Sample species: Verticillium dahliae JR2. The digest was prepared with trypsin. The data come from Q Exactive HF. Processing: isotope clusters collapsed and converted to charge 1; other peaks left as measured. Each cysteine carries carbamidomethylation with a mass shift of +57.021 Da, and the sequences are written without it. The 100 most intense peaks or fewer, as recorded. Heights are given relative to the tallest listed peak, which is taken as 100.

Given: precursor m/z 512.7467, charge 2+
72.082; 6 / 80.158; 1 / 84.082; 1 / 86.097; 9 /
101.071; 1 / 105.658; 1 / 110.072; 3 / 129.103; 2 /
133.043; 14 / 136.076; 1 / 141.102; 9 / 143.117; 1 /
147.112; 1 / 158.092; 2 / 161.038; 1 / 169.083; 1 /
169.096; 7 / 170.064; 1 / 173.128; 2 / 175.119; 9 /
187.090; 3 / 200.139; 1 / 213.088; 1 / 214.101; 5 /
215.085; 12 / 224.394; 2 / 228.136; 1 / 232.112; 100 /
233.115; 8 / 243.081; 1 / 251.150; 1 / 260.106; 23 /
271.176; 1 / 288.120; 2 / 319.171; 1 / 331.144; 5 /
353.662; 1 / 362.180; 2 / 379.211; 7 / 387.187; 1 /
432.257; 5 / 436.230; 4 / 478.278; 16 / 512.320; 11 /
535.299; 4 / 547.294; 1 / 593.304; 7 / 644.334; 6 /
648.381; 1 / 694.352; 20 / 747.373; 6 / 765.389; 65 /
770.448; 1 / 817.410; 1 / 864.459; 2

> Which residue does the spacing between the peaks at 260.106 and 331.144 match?
The match is alanine (A): gap 71.038, residue mass 71.037.

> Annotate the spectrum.
72.082 = imm. V, 133.043 = a1, 158.092 = y1-NH3, 175.119 = y1, 232.112 = a2, 233.115 = a2 isotope, 260.106 = b2, 288.120 = int. ATD, 331.144 = b3, 362.180 = y3-NH3, 379.211 = y3, 387.187 = int. VATD, 478.278 = y4, 593.304 = y5, 694.352 = y6, 747.373 = y7-H2O, 765.389 = y7, 864.459 = y8

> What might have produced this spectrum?
#1 CVATDVFGR (near certain)

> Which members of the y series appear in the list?
y1, y3, y4, y5, y6, y7 and y8.

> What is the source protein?
RNA helicase (VDGE_30105, A0A444S4K6), residues 433 to 441 (other genes whose proteins hold it: 1).

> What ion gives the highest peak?
Assignment for m/z 232.112: a2, i.e. the first 2 residues (CV), charge 1+, minus CO.

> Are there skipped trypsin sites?
Missed cleavages: none.